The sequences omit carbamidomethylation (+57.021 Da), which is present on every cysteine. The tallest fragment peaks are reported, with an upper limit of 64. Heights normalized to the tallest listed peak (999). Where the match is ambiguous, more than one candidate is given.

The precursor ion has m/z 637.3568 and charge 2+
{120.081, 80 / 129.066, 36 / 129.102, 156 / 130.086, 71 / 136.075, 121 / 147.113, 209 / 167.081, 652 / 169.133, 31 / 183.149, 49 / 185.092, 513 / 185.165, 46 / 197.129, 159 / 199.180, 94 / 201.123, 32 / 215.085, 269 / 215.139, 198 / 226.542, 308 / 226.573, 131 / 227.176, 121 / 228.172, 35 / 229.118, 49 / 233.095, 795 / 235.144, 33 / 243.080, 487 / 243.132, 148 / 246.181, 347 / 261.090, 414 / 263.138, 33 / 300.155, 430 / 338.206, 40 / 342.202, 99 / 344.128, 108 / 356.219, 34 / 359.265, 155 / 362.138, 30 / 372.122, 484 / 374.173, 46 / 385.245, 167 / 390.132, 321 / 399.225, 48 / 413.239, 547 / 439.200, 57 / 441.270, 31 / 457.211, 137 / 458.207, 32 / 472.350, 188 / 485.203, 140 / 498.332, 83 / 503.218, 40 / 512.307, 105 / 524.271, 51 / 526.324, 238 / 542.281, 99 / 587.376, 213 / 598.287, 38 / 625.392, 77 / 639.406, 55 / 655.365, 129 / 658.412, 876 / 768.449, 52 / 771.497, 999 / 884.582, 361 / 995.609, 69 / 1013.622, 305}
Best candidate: EMEIIADLIVK
Assignment confidence: very high
Bonds covered: 9 of 10 | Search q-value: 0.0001 | Protein's organism: Fervidobacterium pennivorans | Order not shown by the fragments: E1-M2
Ion assignments: 147.113 y1; 246.181 y2; 359.265 y3; 472.350 y4; 587.376 y5; 658.412 y6; 771.497 y7; 884.582 y8; 1013.622 y9; 261.090 b2; 390.132 b3; 503.218 b4; 129.102 y1-H2O; 130.086 y1-NH3; 228.172 y2-H2O; 995.609 y9-H2O; 243.080 b2-H2O; 372.122 b3-H2O; 485.203 b4-H2O; 598.287 b5-H2O; 233.095 a2; 362.138 a3; 199.180 int II-CO; 201.123 int DL-CO; 215.139 int EI-CO; 227.176 int II; 229.118 int DL; 243.132 int EI; 300.155 int IAD; 338.206 int EII-H2O; 342.202 int DLI; 356.219 int EII; 374.173 int MEI; 413.239 int IIAD; 441.270 int DLIV

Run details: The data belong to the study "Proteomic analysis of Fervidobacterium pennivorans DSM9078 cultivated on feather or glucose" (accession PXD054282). Species of origin: Fervidobacterium pennivorans DSM 9078. Conditions of this sample: strain: DSM 9078; genome: CP003260. The protease used was trypsin. Source instrument: Orbitrap Exploris 480.